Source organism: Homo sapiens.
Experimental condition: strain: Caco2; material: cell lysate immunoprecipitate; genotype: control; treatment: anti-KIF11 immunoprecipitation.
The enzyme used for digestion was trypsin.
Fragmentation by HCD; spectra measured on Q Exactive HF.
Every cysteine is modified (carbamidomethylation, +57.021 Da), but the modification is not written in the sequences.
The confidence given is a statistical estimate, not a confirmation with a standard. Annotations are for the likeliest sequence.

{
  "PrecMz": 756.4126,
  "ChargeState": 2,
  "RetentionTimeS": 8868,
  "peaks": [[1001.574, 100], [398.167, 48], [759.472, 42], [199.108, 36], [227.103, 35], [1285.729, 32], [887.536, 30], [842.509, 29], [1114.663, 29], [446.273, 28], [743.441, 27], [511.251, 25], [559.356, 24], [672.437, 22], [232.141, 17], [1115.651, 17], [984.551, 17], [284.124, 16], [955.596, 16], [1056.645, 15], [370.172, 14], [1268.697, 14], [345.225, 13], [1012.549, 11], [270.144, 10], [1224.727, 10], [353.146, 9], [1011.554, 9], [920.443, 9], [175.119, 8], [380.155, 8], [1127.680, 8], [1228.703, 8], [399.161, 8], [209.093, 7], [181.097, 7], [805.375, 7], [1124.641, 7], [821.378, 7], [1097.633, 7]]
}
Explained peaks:
175.119	y(1)
232.141	y(2)
345.225	y(3)
446.273	y(4)
559.356	y(5)
672.437	y(6)
759.472	y(7)
887.536	y(8)
1001.574	y(9)
1114.663	y(10)
1228.703	y(11)
1285.729	y(12)
227.103	b(2)
284.124	b(3)
398.167	b(4)
511.251	b(5)
984.551	y(9)-NH3
1097.633	y(10)-NH3
1268.697	y(12)-NH3
209.093	b(2)-H2O
380.155	b(4)-H2O
199.108	a(2)
370.172	a(4)
Peptide call: [Delta:H(2)C(2)]-EAGNINQSLLTLGR (confidence 0.90)
Calculated mass: 1510.8104 Da; Mass error: +0.2 ppm; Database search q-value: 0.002; Taxon: Homo sapiens